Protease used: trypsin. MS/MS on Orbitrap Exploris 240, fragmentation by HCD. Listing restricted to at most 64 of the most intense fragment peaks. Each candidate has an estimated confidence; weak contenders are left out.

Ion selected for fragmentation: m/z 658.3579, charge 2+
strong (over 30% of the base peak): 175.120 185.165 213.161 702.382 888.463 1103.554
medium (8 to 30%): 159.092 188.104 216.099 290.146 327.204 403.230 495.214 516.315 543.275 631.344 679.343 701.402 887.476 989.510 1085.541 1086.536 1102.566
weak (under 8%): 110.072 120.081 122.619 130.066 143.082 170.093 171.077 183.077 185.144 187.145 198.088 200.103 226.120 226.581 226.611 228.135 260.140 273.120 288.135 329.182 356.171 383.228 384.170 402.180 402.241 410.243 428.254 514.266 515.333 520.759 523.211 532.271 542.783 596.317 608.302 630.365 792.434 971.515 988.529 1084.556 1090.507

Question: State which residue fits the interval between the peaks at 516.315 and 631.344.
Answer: The peaks are 115.029 apart, matching aspartate (D) with residue mass 115.027.

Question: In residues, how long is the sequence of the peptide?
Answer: Number of residues: 11.

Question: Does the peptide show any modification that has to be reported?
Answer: Yes, it carries deamidation on N10.

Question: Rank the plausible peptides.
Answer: VINTWADIIN[+0.9840]R (99%)

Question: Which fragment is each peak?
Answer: 159.092 is immonium W, 175.120 is y1, 185.165 is a2, 188.104 is int(NT-CO), 198.088 is int(NT-H2O), 213.161 is b2, 216.099 is int(NT), 228.135 is int(IN), 260.140 is int(TW-CO), 273.120 is y2-NH3, 288.135 is int(TW), 290.146 is y2, 327.204 is b3, 329.182 is int(INT), 384.170 is int(NTW-H2O), 402.180 is int(NTW), 403.230 is y3, 410.243 is b4-H2O, 428.254 is b4, 516.315 is y4, 543.275 is y9-H2O(2+), 596.317 is b5-H2O, 631.344 is y5, 702.382 is y6, 888.463 is y7, 989.510 is y8, 1085.541 is y9-H2O, 1086.536 is y9-NH3, 1103.554 is y9

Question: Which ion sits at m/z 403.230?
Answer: m/z 403.230 represents y3, namely the last 3 residues (INR), charge 1+.

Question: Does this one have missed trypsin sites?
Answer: None.

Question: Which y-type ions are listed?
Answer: y1, y2, y3, y4, y5, y6, y7, y8 and y9.